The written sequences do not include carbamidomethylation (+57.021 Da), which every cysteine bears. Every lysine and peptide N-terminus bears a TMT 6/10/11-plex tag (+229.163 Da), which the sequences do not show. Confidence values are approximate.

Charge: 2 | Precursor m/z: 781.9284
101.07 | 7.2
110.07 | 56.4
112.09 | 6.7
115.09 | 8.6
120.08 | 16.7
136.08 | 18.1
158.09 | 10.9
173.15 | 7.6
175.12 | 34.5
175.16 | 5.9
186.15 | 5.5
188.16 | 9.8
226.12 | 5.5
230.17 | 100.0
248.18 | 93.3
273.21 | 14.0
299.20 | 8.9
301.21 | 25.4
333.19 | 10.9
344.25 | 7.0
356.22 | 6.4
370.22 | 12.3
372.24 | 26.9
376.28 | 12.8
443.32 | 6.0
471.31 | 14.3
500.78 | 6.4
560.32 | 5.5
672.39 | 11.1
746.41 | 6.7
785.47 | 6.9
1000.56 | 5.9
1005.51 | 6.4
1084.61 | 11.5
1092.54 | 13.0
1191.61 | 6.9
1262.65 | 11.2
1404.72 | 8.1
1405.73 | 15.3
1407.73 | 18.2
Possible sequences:
* AAVSGGINTVMGTR (prob. 99%)
PTMs: only the fixed ones; Elemental formula: C62[13C]4H116N19[15N]O21S; Theoretical neutral mass: 1561.8449 Da; Precursor mass error: -1.7 ppm; Intensity explained: 48%; Bond coverage: 9 of 13; Protein: Perilipin (plin3, I3JAM0); Observed mass: 1561.842 Da; Stretches of unproven order: N8-T9, V10-M11, G12-T13
Marked peaks:
101.07 | 7.2 <?>
110.07 | 56.4 <?>
112.09 | 6.7 <Imm-R-NH3>
115.09 | 8.6 <?>
120.08 | 16.7 <?>
136.08 | 18.1 <?>
158.09 | 10.9 <y1-NH3>
173.15 | 7.6 <?>
175.12 | 34.5 <y1>
175.16 | 5.9 <?>
186.15 | 5.5 <?>
188.16 | 9.8 <?>
226.12 | 5.5 <?>
230.17 | 100.0 <intact tag>
248.18 | 93.3 <?>
273.21 | 14.0 <a1>
299.20 | 8.9 <?>
301.21 | 25.4 <b1>
333.19 | 10.9 <y3>
344.25 | 7.0 <a2>
356.22 | 6.4 <?>
370.22 | 12.3 <?>
372.24 | 26.9 <b2>
376.28 | 12.8 <?>
443.32 | 6.0 <a3>
471.31 | 14.3 <b3>
500.78 | 6.4 <?>
560.32 | 5.5 <?>
672.39 | 11.1 <b6>
746.41 | 6.7 <?>
785.47 | 6.9 <b7>
1000.56 | 5.9 <b9>
1005.51 | 6.4 <y10>
1084.61 | 11.5 <?>
1092.54 | 13.0 <y11>
1191.61 | 6.9 <y12>
1262.65 | 11.2 <y13>
1404.72 | 8.1 <?>
1405.73 | 15.3 <?>
1407.73 | 18.2 <?>

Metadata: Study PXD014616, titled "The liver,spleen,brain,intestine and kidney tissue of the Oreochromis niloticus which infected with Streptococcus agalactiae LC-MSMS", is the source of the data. Biological source: Oreochromis niloticus niloticus. Tissue lysis in urea/SDS, reduction, alkylation, trypsin digestion, TMT labelling, pooling, high-pH reversed-phase fractionation, then nanoLC C18 with Q Exactive MS/MS (m/z 350-1300). Recorded for this sample: fraction: 10. Enzymatic digestion was performed using trypsin. MS instrument: Q Exactive | fragmentation: HCD.